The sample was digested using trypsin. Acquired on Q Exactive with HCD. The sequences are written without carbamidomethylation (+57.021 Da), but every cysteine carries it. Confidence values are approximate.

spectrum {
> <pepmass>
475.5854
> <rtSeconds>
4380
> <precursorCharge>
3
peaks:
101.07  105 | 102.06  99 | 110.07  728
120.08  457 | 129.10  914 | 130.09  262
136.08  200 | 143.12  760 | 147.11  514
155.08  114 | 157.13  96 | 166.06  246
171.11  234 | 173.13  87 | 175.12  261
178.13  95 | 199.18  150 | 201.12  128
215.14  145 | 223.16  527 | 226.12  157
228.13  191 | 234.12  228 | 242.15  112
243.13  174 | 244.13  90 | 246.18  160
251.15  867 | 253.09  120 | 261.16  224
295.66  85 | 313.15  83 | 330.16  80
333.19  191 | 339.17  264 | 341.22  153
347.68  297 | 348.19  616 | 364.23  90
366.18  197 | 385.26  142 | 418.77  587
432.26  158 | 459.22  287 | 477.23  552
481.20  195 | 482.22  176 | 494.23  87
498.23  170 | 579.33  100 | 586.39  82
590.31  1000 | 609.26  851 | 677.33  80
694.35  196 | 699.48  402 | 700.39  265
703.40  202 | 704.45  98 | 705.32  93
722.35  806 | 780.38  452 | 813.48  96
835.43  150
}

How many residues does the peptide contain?
A total of 12 residues.

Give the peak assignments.
147.11: y1, 261.16: y2, 348.19: y3, 477.23: y4, 590.31: y5, 295.66: y5 2+, 703.40: y6, 366.18: b3, 481.20: b4, 609.26: b5, 722.35: b6, 835.43: b7, 129.10: y1-H2O, 130.09: y1-NH3, 244.13: y2-NH3, 459.22: y4-H2O, 705.32: b6-NH3, 201.12: a2, 694.35: a6, 330.16: internal-LES, 494.23: internal-LHDQ, 101.07: Q immonium, 102.06: E immonium, 110.07: H immonium

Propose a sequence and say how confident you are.
DLHDQLLLESNK
How sure: almost certain, 99%
Alternative assignments: none

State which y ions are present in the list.
y1, y2, y3, y4, y5 and y6.